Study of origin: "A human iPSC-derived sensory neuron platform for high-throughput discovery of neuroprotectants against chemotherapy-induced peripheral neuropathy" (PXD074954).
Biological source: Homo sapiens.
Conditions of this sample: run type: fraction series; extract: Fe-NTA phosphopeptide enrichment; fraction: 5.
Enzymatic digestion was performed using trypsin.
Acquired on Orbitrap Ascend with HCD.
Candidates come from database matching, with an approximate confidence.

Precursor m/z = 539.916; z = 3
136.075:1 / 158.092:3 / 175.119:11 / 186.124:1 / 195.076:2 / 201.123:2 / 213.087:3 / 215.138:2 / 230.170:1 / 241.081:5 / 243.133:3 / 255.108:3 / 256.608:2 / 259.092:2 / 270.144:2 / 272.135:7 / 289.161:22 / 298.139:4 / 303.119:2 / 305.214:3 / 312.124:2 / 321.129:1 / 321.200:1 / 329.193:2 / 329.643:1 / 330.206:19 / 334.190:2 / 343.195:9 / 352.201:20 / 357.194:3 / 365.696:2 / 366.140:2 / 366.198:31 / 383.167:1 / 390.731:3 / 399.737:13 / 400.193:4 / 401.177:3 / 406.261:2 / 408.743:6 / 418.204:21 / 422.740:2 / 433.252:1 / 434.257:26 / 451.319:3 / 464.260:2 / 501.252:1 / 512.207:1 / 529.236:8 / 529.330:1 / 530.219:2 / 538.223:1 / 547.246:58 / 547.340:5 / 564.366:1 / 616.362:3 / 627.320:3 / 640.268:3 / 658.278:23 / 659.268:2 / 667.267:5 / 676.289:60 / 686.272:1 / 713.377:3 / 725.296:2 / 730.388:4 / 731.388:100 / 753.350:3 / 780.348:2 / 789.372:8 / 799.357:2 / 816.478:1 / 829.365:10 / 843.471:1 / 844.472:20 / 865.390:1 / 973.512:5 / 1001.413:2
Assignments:
mz,ion
175.119,y1
289.161,y2
418.204,y3
547.246,y4
676.289,y5
789.372,y6
434.257,b1
547.340,b2
829.365,b4
158.092,y1-NH3
272.135,y2-NH3
400.193,y3-H2O
401.177,y3-NH3
529.236,y4-H2O
530.219,y4-NH3
658.278,y5-H2O
659.268,y5-NH3
329.643,y5-H2O++
529.330,b2-H2O
616.362,b3-H3PO4
731.388,b4-H3PO4
844.472,b5-H3PO4
973.512,b6-H3PO4
406.261,a1
215.138,LE-CO internal
241.081,EE-H2O internal
243.133,LE internal
259.092,EE internal
305.214,intact tag
Shortlist:
1. [+304.2071]-ELS[+79.9663]DLEEENR (very high)
Theoretical neutral mass: 1616.7256 Da
Intensity explained: 69%
Bonds covered: 8 of 9
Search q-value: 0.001
Taxon: Homo sapiens
Residues whose order the peaks leave open: S3-D4